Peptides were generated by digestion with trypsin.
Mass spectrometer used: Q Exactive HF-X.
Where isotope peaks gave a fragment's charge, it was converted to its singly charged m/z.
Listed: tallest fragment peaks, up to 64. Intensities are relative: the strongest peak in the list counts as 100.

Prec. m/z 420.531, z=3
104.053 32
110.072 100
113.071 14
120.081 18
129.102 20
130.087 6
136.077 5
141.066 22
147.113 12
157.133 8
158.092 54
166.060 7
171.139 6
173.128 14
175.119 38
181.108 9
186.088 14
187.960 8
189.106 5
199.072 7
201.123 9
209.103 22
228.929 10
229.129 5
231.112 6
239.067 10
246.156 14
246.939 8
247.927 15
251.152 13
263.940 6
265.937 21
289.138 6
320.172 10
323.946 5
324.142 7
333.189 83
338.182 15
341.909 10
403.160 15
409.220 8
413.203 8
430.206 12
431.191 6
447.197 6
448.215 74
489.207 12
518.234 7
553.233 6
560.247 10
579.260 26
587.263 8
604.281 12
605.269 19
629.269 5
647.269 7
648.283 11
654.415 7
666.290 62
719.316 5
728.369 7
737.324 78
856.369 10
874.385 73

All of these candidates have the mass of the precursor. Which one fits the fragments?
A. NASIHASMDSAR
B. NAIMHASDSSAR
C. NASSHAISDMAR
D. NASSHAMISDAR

The answer is A, NASIHASMDSAR.

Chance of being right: 0.99
Assignments: immonium H = 110.072, y3 = 333.189, y7 = 737.324, y4 = 448.215, y8 = 874.385, y6 = 666.290, a2 = 158.092, y1 = 175.119, immonium M = 104.053, y5 = 579.260, int HA = 209.103, int SIH = 338.182, int SI-CO = 173.128, y2 = 246.156, b2 = 186.088, int IH = 251.152, y4-H2O = 430.206, y6-H2O = 648.283, y8-H2O = 856.369, int SIH-H2O = 320.172, int SI = 201.123, int HA-CO = 181.108, int ASIH = 409.220, y4-NH3 = 431.191, b6-NH3++ = 289.138, y7-H2O = 719.316, y2-NH3 = 229.129